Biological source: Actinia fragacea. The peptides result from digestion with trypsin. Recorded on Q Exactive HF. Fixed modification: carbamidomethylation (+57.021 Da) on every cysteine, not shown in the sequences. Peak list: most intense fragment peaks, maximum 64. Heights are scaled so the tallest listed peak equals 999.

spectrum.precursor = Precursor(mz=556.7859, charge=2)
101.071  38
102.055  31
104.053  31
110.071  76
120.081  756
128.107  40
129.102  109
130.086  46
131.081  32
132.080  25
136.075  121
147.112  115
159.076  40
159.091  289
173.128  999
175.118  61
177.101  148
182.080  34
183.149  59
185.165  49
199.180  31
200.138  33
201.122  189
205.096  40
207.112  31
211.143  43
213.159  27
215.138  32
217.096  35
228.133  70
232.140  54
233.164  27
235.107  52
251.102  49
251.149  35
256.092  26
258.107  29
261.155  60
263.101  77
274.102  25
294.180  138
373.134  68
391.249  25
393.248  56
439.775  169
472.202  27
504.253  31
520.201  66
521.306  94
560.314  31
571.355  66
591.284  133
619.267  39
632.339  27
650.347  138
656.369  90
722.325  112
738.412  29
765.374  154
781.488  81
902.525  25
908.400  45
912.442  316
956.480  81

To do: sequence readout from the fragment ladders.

Precursor (2+) at m/z 556.7859: neutral mass 1111.557 Da.

y ladder from the C-terminus, baseline water + proton = 19.018:
y1 147.112: +128.094 = K
y2 294.180: +147.068 = F
y3 393.248: +99.068 = V
y? 521.306: +128.058 = a gap that could be Q, or A + G
y? 650.347: +129.041 = E
y? 765.374: +115.027 = D
y? 912.442: +147.068 = F
What is left from the last y ion to MH+: 200.12 = a gap that could be L/I + S, or T + V

Combined: (200.12 Da)FDE(128.058 Da)VFK. These steps give only the mass of each gap.

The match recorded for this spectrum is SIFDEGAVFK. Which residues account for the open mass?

200.12 = SI (calculated 200.116)
128.058 = GA (calculated 128.059)
Whole peptide: calculated 1111.555 Da, measured 1111.557.

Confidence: 99%
Peak labels: a2 at 173.13 | imm(F) at 120.08 | y8 at 912.44 | b2 at 201.12 | y7 at 765.37 | y6 at 650.35 | y2 at 294.18 | y1 at 147.11 | y1-H2O at 129.10 | y5 at 521.31 | FD internal at 263.10 | GAV internal at 228.13 | DEGA internal at 373.13 | y5++ at 261.16 | y3 at 393.25 | FD-CO internal at 235.11 | y1-NH3 at 130.09 | imm(E) at 102.06 | EGA internal at 258.11 | y6-H2O at 632.34